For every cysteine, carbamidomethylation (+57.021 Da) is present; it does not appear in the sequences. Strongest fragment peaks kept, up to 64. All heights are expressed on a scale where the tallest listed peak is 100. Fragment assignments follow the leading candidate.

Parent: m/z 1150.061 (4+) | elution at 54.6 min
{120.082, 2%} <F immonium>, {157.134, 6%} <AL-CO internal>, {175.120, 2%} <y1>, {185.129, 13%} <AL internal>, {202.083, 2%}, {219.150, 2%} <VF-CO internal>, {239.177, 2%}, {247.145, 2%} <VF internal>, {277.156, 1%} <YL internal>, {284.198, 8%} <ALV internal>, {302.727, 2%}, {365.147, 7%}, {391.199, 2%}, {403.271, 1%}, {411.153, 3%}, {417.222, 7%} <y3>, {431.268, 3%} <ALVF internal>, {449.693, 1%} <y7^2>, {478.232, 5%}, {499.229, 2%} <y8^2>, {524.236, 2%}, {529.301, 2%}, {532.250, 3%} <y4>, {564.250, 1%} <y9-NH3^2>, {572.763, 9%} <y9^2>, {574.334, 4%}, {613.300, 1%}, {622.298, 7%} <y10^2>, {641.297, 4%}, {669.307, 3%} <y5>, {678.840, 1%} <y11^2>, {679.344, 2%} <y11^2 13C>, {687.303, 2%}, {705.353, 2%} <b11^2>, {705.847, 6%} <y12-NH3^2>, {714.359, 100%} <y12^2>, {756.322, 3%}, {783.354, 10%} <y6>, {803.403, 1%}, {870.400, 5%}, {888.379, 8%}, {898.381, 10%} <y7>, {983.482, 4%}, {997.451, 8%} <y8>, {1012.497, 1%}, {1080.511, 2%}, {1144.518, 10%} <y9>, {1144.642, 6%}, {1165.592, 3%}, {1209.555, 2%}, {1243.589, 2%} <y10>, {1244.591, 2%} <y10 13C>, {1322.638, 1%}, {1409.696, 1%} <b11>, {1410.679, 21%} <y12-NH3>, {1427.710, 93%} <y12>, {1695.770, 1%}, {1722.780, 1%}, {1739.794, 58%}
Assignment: IRKWNGEKM(+15.99)SYLKNWGEGWGFMPSDRALVFVDNHDNQR
Confidence: moderate, 75%
Could also be: IRKWNGEKMSYLKNWGEGWGFM(+15.99)PSDRALVFVDNHDNQR [very low, 15%]
Measured neutral mass: 4596.215 Da

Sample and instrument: Sample organism: Homo sapiens. Precursor fragmentation: HCD.